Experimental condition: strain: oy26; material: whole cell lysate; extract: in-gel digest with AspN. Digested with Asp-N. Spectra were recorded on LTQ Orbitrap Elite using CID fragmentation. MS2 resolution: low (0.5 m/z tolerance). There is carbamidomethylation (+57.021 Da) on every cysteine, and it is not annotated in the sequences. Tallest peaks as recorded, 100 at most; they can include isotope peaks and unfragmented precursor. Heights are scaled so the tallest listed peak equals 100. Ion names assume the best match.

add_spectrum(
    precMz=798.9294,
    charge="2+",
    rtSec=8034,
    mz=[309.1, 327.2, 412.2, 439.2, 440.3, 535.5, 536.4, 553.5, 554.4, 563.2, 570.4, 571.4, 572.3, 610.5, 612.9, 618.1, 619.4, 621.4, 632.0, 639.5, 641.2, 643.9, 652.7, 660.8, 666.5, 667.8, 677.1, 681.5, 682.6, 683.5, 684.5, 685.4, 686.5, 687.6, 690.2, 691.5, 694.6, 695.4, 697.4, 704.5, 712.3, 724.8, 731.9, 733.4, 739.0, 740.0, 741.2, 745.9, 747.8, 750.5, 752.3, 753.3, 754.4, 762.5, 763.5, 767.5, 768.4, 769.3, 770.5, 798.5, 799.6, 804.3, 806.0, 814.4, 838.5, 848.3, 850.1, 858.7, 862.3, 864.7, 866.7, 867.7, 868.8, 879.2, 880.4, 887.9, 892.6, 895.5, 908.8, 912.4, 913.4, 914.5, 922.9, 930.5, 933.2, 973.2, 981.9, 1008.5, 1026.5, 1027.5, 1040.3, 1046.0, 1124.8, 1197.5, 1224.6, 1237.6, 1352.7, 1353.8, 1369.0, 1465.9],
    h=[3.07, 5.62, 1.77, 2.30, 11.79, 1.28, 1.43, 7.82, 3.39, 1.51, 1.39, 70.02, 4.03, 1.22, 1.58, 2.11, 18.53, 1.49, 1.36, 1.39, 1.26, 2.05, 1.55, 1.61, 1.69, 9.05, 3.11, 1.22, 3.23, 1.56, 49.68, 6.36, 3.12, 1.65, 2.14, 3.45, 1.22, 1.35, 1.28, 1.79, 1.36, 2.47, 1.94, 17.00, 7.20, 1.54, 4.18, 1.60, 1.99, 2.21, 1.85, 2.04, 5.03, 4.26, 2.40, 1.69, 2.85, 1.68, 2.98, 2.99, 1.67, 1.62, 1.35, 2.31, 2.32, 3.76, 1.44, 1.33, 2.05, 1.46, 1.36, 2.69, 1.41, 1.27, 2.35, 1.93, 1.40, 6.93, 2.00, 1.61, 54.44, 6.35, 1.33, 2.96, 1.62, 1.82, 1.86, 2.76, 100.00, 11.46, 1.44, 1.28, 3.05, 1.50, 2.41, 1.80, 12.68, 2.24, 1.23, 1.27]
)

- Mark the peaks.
  571.4 y5, 572.3 y5 13C, 684.5 y6, 685.4 y6 13C, 814.4 b7, 895.5 b8-18, 913.4 b8, 914.5 b8 13C, 930.5 y8, 1008.5 b9-18, 1026.5 b9, 1027.5 b9 13C, 1224.6 b11, 1352.7 b12, 1353.8 b12 13C

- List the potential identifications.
  DIPPEDFVLPTQII
Chance of being right: 99%
Lower-ranked matches: none close